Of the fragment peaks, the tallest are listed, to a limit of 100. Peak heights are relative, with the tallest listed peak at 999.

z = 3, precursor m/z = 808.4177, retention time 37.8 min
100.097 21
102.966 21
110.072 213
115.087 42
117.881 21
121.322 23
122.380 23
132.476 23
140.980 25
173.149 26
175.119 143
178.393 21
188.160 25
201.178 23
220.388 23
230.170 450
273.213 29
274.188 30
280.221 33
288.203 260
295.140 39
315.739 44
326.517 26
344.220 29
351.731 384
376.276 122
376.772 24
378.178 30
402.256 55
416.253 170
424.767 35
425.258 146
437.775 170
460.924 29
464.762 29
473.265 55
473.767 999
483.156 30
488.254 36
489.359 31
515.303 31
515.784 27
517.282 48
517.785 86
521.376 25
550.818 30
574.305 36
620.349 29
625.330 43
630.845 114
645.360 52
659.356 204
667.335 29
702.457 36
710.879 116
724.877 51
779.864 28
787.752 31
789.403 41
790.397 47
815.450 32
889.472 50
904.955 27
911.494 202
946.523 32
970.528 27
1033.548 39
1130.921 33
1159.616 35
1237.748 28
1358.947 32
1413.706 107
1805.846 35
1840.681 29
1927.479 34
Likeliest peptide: (+229.16)-K(+229.16)DEN(+0.98)SINGMPNM(+15.99)TVELR
ID confidence: 75%
Could also be: (+229.16)-K(+229.16)DEN(+0.98)SINGMP(+15.99)NMTVELR 20%
The fragments leave the site open.
From protein: Glycogen debranching enzyme (Agl, F8VPN4)
Residues: 791-807
Measured neutral mass: 2422.231 Da
Peak identities under the best match: {"175.119": "y1", "288.203": "y2", "488.254": "y8++", "702.457": "b2", "351.731": "b2++", "416.253": "b3++", "946.523": "b4", "473.767": "b4++", "1033.548": "b5", "517.282": "b5++", "630.845": "b7++", "659.356": "b8++", "724.877": "b9++", "911.494": "y8-CH4SO", "464.762": "b4-H2O++", "230.170": "tag ion"}

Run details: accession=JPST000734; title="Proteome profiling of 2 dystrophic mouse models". The sample analysed here came from Mus musculus. Sample conditions: strain: C57BL/6 background; material: tibialis anterior muscle; health: mixed: healthy and Duchenne muscular dystrophy models; time: 80 weeks of age; multiplexed genotypes: wild type, mdx, mdx52 (3 mice each); fraction: IEF fraction 28. enzyme=trypsin. MS2 spectra: HCD, acquired on Q Exactive.